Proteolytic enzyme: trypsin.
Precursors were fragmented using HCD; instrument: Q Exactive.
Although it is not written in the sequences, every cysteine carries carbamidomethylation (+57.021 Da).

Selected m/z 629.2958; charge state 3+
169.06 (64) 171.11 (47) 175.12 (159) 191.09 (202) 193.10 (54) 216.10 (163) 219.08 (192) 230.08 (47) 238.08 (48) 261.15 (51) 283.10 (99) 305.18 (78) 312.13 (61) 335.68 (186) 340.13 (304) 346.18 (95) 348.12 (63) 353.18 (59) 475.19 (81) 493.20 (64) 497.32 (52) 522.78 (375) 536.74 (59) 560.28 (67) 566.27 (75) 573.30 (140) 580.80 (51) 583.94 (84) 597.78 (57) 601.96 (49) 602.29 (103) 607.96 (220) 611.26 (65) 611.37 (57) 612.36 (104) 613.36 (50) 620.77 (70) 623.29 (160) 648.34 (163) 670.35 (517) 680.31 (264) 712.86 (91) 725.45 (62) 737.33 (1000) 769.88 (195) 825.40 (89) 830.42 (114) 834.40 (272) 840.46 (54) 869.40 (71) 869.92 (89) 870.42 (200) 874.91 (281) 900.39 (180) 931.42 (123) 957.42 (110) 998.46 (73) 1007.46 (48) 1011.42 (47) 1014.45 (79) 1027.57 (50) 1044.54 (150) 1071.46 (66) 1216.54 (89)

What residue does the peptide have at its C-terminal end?
Lysine, symbol K.

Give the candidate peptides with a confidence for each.
M(+15.99)AENESRPDGLPPSQGGK (prob. 0.99)

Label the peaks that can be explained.
- a_2+, 191.09
- b_2+, 219.08
- y_3+, 261.15
- y_7++, 335.68
- b_3+, 348.12
- y_6+, 573.30
- precursor-CH4SO+++, 607.96
- precursor-H2O+++, 623.29
- y_13++, 648.34
- y_7+, 670.35
- y_14++, 712.86
- y_15++, 769.88
- y_16-H2O++, 825.40
- y_16++, 834.40
- y_9+, 840.46
- y_17++, 869.92
- b_11+, 1216.54